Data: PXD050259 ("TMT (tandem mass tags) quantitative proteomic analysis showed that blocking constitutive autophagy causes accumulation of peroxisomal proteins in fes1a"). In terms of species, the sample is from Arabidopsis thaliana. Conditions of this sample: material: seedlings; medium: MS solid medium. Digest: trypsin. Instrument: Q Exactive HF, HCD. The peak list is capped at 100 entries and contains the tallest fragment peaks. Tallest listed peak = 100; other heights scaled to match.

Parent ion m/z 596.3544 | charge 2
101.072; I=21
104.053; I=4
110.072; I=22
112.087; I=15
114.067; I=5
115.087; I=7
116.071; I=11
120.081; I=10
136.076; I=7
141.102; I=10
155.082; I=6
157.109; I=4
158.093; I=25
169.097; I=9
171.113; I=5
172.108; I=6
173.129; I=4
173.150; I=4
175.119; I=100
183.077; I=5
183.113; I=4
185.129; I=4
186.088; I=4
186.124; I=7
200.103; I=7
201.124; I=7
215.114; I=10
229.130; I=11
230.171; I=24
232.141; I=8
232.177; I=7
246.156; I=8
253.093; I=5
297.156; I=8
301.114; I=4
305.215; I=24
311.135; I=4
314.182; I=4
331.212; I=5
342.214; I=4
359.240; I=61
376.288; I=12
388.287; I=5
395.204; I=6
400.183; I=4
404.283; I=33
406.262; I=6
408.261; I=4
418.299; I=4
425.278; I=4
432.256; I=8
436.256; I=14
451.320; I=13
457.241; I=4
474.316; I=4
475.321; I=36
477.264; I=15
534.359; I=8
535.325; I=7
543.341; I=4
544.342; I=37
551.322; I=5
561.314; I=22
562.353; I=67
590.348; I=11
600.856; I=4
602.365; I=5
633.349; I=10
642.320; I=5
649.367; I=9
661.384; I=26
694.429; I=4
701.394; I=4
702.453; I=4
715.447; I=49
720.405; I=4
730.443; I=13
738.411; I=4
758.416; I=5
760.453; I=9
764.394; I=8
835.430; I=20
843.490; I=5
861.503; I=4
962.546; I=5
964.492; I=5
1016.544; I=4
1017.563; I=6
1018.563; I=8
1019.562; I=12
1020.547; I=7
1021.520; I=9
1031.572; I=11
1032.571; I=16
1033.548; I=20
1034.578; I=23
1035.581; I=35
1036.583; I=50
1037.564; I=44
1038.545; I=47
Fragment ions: y1 +R (175.119), y2 +G (232.141), y3 +V (331.212), y4 +T (432.256), y6 +AV (602.365), y7 +L (715.447), b2 +[TMTpro]-GD (477.264), b3 +L (590.348), b4 +A (661.384), b5 +V (760.453), b6 +T (861.503), y1-H2O (157.109), y1-NH3 (158.093), y2-NH3 (215.114), y3-NH3 (314.182), b6-H2O (843.490), a3 (562.353), imm. R-NH3 (112.087), cleaved tag (305.215)
Assignment: [TMTpro]-GDLAVTVGR, probability 99%
Mods: a TMTpro tag on the N-terminus
Theoretical neutral mass: 1190.6944 Da
Precursor mass error: -0.1 ppm
Intensity explained: 30%
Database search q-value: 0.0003
Neutral mass: 1190.694 Da
Probably co-isolated: [TMTpro]-MVNADLAR/2 at m/z 597.34, with y2 (246.156), y3 (359.240), b2 (535.325), b3 (649.367), b4 (720.405), y7 (758.416), b5 (835.430)